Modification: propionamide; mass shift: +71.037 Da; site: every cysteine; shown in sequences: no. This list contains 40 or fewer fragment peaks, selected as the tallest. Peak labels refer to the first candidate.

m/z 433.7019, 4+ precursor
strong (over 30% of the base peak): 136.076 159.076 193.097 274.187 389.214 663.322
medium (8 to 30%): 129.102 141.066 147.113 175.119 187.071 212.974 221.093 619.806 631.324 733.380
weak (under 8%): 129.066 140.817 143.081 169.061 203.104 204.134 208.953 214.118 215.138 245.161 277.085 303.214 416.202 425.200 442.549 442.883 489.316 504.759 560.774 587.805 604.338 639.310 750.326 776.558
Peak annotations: {"internal-AG": 129.066, "imm. Y": 136.076, "a2": 159.076, "b2-H2O": 169.061, "y1": 175.119, "b2": 187.071, "internal-GY-CO": 193.097, "internal-GY": 221.093, "y4^2+": 245.161, "internal-EM(ox)": 277.085, "y2": 303.214, "y11^3+": 442.549, "y11^3+ M+1": 442.883, "y4": 489.316, "y8^2+": 504.759, "y9-NH3^2+": 560.774, "y10-CH4SO^2+": 587.805, "y5": 604.338, "y10^2+": 619.806, "y11-CH4SO^2+": 631.324, "y11^2+": 663.322, "y6": 733.380}
Possible sequences:
  DAGYSTEM(ox)KEDSVKR (very strong, 99%)
Modifications: oxidation on M8 | Molecular formula: C70H114N20O29S | Calculated monoisotopic mass: 1730.7781 Da | Cleavages seen: 9 of 14 | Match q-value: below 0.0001 | Protein match: Mitochondrial enolase superfamily member 1 (ENOSF1, Q2KIA9) | Residues: 411-425 | Order not shown by the fragments: D1-A2, G3-Y4, T6-E7, M8-K9, S12-V13

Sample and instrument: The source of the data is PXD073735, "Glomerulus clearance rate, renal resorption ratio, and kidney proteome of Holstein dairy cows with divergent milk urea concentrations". The sample under study is from Bos taurus. Sample details: strain: German Holstein; material: kidney cortex and medulla; medium: total mixed ration, 15% crude protein. Digestion enzyme: trypsin. The mass spectrometer used for acquisition was Q Exactive HF.